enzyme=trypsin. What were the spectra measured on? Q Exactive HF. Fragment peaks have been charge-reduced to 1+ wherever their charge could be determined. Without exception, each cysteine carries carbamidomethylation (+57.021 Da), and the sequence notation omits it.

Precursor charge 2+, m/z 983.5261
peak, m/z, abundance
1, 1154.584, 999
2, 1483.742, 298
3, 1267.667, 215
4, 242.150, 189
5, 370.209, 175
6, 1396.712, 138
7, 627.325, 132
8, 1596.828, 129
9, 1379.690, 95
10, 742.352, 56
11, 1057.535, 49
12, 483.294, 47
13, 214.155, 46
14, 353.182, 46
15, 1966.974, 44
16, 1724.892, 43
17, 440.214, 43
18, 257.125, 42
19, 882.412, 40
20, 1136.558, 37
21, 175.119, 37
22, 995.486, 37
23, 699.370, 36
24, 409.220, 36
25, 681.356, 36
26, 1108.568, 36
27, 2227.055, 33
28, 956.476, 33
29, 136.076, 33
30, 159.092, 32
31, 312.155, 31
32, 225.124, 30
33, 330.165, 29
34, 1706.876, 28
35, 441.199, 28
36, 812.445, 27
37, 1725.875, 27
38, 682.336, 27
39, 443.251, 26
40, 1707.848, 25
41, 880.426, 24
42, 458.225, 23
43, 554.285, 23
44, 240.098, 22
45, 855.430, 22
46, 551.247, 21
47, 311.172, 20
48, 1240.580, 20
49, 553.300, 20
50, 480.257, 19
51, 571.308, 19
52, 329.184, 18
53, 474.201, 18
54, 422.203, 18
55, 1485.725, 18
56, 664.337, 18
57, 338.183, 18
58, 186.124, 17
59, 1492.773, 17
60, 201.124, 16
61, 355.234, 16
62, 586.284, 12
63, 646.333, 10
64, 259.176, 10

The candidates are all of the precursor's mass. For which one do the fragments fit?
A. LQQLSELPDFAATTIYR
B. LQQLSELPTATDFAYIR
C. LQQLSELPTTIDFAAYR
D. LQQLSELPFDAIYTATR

Answer: C (LQQLSELPTTIDFAAYR).

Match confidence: good, 90%
Peak annotations: y10 1154.584 | y13 1483.742 | y11 1267.667 | b2 242.150 | b3 370.209 | y12 1396.712 | y5 627.325 | y14 1596.828 | y12-NH3 1379.690 | y6 742.352 | y9 1057.535 | b4 483.294 | a2 214.155 | b3-NH3 353.182 | y15 1724.892 | QQ internal 257.125 | y1 175.119 | b6 699.370 | y3 409.220 | b6-H2O 681.356 | y8 956.476 | immonium Y 136.076 | LSE-H2O internal 312.155 | b2-NH3 225.124 | LSE internal 330.165 | y15-H2O 1706.876 | b7 812.445 | b6-NH3 682.336 | LSEL internal 443.251 | y15-NH3 1707.848 | QLSE internal 458.225 | y7 855.430 | QLS-H2O internal 311.172 | b5-NH3 553.300 | y4 480.257 | QLS internal 329.184 | y2 338.183 | LS internal 201.124